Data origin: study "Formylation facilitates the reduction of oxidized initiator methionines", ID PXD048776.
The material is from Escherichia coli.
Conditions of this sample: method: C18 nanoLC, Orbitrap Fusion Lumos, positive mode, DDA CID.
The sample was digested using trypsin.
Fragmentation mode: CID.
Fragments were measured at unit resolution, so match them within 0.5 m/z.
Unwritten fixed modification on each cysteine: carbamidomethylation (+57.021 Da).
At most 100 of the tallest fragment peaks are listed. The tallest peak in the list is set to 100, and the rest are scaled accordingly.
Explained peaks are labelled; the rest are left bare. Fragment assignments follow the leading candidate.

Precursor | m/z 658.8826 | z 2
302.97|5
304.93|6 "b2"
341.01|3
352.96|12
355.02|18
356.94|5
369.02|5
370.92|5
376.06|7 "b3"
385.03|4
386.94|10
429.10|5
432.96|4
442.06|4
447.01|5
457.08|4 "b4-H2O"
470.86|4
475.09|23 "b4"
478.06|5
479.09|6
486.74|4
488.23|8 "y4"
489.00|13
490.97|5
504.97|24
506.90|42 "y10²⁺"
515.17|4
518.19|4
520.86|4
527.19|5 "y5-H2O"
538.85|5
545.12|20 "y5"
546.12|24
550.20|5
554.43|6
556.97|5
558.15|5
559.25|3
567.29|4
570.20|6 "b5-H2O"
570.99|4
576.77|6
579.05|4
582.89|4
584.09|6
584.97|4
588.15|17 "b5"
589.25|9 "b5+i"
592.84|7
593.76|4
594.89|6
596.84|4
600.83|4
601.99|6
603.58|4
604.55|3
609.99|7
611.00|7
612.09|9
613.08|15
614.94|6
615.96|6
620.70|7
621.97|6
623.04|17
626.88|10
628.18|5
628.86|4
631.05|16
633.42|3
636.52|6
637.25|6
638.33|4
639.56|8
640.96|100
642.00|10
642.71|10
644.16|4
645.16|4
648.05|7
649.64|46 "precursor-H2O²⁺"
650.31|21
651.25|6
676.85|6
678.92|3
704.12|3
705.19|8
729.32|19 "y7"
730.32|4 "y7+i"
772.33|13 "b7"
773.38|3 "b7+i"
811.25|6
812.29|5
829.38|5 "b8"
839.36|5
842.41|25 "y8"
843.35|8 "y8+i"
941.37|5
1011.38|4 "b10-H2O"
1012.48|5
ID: [Delta:H(2)C(2)]-YDAVIALGTVIR
Est. probability: 80%
Could also be: none in contention
Observed mass: 1315.751 Da